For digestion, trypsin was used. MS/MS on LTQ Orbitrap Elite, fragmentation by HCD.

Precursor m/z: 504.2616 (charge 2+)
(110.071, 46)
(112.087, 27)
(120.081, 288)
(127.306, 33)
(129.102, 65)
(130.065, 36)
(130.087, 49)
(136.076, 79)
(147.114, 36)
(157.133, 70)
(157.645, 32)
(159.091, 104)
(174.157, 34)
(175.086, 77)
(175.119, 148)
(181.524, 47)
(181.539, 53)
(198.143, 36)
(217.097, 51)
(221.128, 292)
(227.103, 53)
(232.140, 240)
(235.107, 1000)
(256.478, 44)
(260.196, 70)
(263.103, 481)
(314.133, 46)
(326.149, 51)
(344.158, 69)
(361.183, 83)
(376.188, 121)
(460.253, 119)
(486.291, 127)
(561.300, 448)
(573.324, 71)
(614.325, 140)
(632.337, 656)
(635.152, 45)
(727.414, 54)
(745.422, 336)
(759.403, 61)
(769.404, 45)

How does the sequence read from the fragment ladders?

Neutral precursor mass: 1006.509 Da, from m/z 504.2616 at charge 2+.

Stepping through the y ions from the C-terminus, beginning from water plus a proton (19.018):
y1 175.119: +156.101 = R
y2 232.140: +57.021 = G
y3 361.183: +129.043 = E
y4 460.253: +99.070 = V
y5 561.300: +101.047 = T
y6 632.337: +71.037 = A
y7 745.422: +113.085 = L/I
Mass difference, last y ion to MH+: 262.09 = maybe D + F, or M + M; order not shown

b ladder from the N-terminus, baseline proton = 1.007:
b2 263.103: +262.096 = maybe D + F, or M + M; order not shown
b3 376.188: +113.085 = L/I

From these steps alone: [gap 262.096]LATVEGR. L stands for leucine or isoleucine, which have the same mass.

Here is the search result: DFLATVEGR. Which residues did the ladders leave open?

- DF: calculated 262.095, observed 262.096
Whole peptide: calculated 1006.508 Da, measured 1006.509.

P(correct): 0.99
Assigned peaks: 235.107 = a2, 632.337 = y6, 263.103 = b2, 561.300 = y5, 745.422 = y7, 120.081 = F immonium, 232.140 = y2, 175.119 = y1, 614.325 = y6-H2O, 376.188 = b3, 460.253 = y4, 361.183 = y3, 344.158 = y3-NH3, 727.414 = y7-H2O, 112.087 = R-NH3 immonium